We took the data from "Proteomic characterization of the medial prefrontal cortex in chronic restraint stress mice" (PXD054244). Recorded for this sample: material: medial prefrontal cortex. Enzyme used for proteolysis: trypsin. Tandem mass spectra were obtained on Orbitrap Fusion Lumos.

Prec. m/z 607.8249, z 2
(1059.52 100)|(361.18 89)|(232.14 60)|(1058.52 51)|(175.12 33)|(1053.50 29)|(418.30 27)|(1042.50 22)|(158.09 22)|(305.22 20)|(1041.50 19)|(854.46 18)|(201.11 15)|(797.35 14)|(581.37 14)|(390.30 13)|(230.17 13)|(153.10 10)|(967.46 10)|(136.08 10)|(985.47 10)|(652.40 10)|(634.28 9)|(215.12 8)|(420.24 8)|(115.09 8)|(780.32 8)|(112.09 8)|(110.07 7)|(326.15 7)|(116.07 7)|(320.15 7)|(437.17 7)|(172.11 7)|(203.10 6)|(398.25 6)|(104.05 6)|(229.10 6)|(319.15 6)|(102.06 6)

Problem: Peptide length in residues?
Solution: It contains 8 residues.

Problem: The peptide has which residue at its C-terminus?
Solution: Arginine, symbol R.

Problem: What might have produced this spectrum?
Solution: [TMTpro]-IYASDEGR
Confidence: confident

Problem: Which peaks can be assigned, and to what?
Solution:
- 361.18: y3
- 232.14: y2
- 175.12: y1
- 418.30: b1
- 158.09: y1-NH3
- 305.22: tag ion
- 854.46: b5
- 797.35: y7
- 581.37: b2
- 390.30: a1
- 136.08: immonium Y
- 652.40: b3
- 634.28: y6
- 215.12: y2-NH3
- 780.32: y7-NH3
- 112.09: immonium R-NH3
- 437.17: int. YASD
- 102.06: immonium E

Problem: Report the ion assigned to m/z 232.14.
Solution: The identity of the m/z 232.14 peak is y2: the last 2 residues (GR), charge 1+.

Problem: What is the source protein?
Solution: Inositol hexakisphosphate and diphosphoinositol-pentakisphosphate kinase 1 (Ppip5k1, A2ARP1), residues 574 to 581; the same sequence is also encoded elsewhere (other genes: 1).